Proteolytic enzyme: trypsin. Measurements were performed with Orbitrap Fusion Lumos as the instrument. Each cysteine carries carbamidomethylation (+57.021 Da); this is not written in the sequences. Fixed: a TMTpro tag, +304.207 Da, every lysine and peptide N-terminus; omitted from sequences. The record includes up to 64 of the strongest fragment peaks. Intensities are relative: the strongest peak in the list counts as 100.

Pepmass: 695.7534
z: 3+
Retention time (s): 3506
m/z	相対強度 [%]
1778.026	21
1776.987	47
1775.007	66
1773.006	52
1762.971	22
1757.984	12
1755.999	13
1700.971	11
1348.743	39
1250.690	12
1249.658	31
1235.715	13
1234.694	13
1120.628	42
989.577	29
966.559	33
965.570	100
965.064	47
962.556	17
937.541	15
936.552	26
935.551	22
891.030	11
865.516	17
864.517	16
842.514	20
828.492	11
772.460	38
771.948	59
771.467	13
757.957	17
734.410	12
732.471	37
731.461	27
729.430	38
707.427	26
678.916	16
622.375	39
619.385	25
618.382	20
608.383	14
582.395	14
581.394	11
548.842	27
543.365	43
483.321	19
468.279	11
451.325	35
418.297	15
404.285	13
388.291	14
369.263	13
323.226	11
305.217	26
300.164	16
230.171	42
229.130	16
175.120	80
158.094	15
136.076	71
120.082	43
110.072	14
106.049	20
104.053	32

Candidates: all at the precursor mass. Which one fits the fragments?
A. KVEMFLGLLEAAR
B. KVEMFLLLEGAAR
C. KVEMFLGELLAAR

Result: C, KVEMFLGELLAAR. Matches among the b and y ions: 13 for A, 12 for B and 16 for C.

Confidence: almost certain
Peak identities: imm. M = 104.053 | imm. F = 120.082 | y1-NH3 = 158.094 | y1 = 175.120 | y2-NH3 = 229.130 | y3-NH3 = 300.164 | whole tag = 305.217 | b1^2+ = 369.263 | b3^2+ = 483.321 | y5 = 543.365 | b4^2+ = 548.842 | b5^2+ = 622.375 | b6^2+ = 678.916 | b7^2+ = 707.427 | y7 = 729.430 | b8^2+ = 771.948 | b9^2+ = 828.492 | y8 = 842.514 | y9 = 989.577 | y10 = 1120.628 | y11 = 1249.658 | y12 = 1348.743